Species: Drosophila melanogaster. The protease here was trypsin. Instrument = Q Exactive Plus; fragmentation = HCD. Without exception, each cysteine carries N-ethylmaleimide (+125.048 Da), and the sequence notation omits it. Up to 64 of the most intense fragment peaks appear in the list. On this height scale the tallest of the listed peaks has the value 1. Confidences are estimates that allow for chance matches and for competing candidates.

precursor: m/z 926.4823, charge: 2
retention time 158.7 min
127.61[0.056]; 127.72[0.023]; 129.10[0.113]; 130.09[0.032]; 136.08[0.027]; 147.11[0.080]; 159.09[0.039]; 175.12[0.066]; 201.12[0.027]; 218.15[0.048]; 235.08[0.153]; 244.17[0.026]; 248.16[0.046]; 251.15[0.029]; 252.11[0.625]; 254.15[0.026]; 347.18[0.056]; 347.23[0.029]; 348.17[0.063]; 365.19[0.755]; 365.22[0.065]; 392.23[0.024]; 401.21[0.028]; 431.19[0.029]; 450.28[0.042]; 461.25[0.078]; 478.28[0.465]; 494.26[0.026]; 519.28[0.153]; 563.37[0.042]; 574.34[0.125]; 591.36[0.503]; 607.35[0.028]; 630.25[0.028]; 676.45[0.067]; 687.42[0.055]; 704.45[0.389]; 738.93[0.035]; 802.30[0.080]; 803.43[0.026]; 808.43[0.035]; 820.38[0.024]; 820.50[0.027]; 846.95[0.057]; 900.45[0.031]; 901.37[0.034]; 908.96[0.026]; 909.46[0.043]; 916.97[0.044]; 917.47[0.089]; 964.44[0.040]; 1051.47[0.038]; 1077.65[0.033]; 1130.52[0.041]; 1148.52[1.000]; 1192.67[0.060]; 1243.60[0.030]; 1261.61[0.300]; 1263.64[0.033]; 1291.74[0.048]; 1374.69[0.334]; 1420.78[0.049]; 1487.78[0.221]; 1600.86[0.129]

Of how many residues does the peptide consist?
It contains 17 residues.

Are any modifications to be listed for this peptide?
No modifications to list.

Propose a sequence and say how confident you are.
NHLILLPSGSWDGDVTK
Confidence in the match: very high

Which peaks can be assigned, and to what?
- y11, 1148.52
- b3, 365.19
- b2, 252.11
- b5, 591.36
- b4, 478.28
- b6, 704.45
- y13, 1374.69
- y12, 1261.61
- y14, 1487.78
- y5, 519.28
- b2-NH3, 235.08
- y15, 1600.86
- b5-NH3, 574.34
- y1-H2O, 129.10
- parent-H2O++, 917.47
- y1, 147.11
- b4-NH3, 461.25
- a6, 676.45
- b3-NH3, 348.17
- b3-H2O, 347.18
- b6-NH3, 687.42
- y2, 248.16
- a4, 450.28
- a5, 563.37
- y11-H2O, 1130.52
- y9, 964.44
- W immonium, 159.09
- y10, 1051.47
- y1-NH3, 130.09
- y12-H2O, 1243.60
- y3, 347.23
- HL internal, 251.15
- PSGSWD internal, 630.25
- VT internal, 201.12
- y7, 820.38

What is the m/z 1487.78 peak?
Ion: y14. m/z: 1487.78. Corresponds to the last 14 residues (ILLPSGSWDGDVTK), charge 1+.

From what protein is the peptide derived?
Ubiquitin carboxyl-terminal hydrolase 47 (Usp47, Q24574), residues 86 to 102.

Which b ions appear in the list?
b2, b3, b4, b5 and b6.

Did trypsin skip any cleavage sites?
Zero missed sites.